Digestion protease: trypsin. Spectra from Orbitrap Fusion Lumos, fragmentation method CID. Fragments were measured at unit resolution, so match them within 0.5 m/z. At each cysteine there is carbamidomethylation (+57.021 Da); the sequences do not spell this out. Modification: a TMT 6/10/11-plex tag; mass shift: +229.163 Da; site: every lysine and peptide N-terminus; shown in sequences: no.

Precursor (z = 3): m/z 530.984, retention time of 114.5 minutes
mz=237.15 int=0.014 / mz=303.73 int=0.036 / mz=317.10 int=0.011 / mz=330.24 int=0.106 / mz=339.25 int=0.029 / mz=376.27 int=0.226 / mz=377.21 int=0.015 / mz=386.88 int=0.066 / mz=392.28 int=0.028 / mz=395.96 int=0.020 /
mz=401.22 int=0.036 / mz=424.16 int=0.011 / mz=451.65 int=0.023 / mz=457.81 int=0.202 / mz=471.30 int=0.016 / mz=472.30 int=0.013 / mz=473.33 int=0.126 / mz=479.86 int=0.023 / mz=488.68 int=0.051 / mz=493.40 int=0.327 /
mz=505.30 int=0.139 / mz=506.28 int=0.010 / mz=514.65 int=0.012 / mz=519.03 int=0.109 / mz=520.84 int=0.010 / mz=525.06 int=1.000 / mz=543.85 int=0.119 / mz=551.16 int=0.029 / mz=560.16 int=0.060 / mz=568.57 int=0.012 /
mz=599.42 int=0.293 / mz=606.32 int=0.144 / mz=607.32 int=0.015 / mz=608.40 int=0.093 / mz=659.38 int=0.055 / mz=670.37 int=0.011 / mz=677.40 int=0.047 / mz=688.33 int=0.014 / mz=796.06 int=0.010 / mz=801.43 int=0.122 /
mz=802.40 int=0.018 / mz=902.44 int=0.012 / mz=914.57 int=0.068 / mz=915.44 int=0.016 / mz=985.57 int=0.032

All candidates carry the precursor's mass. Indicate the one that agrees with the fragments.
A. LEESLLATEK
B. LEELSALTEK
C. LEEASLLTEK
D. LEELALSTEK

Final answer: A, LEESLLATEK.

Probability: 0.99
Fragment ions:
376.27 → y1+
505.30 → y2+
606.32 → y3+
303.73 → y3++
677.40 → y4+
339.25 → y4++
801.43 → b5+
401.22 → b5++
914.57 → b6+
457.81 → b6++
985.57 → b7+
493.40 → b7++
543.85 → b8++
608.40 → b9++
659.38 → y4-H2O+
386.88 → y5-H2O++
392.28 → b5-H2O++
599.42 → b9-H2O++
525.06 → precursor-H2O+++
377.21 → y1+ isotope
506.28 → y2+ isotope
607.32 → y3+ isotope
802.40 → b5+ isotope
915.44 → b6+ isotope